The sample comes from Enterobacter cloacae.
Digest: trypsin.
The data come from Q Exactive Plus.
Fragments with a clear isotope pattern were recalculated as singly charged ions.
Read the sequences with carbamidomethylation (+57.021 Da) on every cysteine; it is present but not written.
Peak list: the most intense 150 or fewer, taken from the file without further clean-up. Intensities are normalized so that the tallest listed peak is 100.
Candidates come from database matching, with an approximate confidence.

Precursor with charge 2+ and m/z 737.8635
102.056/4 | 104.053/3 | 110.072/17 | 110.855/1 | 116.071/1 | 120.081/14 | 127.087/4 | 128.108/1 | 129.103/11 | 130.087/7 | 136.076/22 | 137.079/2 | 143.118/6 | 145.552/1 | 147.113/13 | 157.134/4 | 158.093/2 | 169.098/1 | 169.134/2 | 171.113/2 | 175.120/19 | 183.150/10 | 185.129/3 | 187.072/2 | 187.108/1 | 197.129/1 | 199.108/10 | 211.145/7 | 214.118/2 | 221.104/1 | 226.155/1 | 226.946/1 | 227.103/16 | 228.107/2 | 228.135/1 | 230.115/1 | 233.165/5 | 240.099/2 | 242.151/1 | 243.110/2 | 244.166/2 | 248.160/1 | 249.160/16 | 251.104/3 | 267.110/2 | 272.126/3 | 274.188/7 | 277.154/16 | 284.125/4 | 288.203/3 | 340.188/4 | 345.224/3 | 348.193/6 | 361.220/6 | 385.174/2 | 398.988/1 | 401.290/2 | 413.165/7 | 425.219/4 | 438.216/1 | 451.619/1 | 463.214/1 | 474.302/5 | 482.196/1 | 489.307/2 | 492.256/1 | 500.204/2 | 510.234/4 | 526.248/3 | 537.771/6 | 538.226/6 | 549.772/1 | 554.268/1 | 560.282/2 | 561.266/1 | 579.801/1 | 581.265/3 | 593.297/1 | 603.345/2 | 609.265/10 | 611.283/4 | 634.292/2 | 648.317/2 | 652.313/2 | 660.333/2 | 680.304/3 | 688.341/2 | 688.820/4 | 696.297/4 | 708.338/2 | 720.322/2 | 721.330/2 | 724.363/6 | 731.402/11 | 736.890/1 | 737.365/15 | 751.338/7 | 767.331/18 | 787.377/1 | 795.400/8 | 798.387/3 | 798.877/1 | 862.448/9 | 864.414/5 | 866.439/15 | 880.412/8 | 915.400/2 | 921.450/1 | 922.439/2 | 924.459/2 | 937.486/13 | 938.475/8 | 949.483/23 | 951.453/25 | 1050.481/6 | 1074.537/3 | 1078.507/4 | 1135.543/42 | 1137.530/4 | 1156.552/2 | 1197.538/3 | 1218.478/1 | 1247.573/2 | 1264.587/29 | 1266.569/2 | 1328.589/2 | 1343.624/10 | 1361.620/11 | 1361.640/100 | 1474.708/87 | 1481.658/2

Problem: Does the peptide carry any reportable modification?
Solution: No modifications to list.

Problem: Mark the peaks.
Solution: 175.120 (y1); 274.188 (y2); 361.220 (y3); 474.302 (y4); 603.345 (y5); 731.402 (y6); 862.448 (y7); 949.483 (y8); 1135.543 (y10); 1264.587 (y11); 1361.640 (y12); 211.145 (b2); 340.188 (b3); 526.248 (b5); 158.093 (y1-NH3); 1343.624 (y12-H2O); 183.150 (a2); 284.125 (int(PEG)); 413.165 (int(PEGE)); 102.056 (Imm-E); 104.053 (Imm-M)

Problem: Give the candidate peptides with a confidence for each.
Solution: IPEGESMQELSVR
Posterior probability: 0.99
Other possibilities: none

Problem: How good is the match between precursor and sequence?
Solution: The theoretical value, m/z 737.8639, yields a relative error of -0.6 ppm.

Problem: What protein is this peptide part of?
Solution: Phosphoglycerate mutase (cobC, A0A377M8J8), residues 116 to 128; number of other genes with the same peptide: 1.